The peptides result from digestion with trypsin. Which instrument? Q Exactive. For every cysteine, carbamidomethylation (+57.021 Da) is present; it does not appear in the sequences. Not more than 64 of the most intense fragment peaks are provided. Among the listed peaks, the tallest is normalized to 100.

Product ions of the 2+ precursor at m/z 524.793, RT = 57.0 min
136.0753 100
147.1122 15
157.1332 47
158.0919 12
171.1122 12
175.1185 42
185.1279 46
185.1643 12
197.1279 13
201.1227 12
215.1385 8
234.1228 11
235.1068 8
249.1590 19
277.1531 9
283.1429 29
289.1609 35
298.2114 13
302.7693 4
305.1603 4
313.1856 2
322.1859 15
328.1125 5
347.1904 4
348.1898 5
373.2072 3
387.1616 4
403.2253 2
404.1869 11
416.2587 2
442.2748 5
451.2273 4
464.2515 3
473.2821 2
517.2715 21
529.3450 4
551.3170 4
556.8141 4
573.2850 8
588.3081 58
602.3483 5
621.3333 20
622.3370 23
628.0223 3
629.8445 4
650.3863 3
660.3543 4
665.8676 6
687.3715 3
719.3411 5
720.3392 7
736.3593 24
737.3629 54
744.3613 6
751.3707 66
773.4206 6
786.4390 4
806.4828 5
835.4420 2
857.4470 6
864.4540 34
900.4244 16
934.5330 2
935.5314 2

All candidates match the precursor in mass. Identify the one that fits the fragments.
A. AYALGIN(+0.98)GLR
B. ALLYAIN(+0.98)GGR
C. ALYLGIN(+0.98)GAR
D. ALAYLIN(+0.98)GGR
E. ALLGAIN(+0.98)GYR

Answer: B (ALLYAIN(+0.98)GGR).

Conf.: 0.99
Peak identities: 136.0753 is immonium Y, 751.3707 is y(7), 588.3081 is y(6), 157.1332 is a(2), 185.1279 is b(2), 175.1185 is y(1), 289.1609 is y(3), 864.4540 is y(8), 517.2715 is y(5), 249.1590 is int LY-28, 298.2114 is b(3), 158.0919 is y(1)-17, 404.1869 is y(4), 277.1531 is int LY, 235.1068 is int YA, 348.1898 is int LYA, 387.1616 is y(4)-17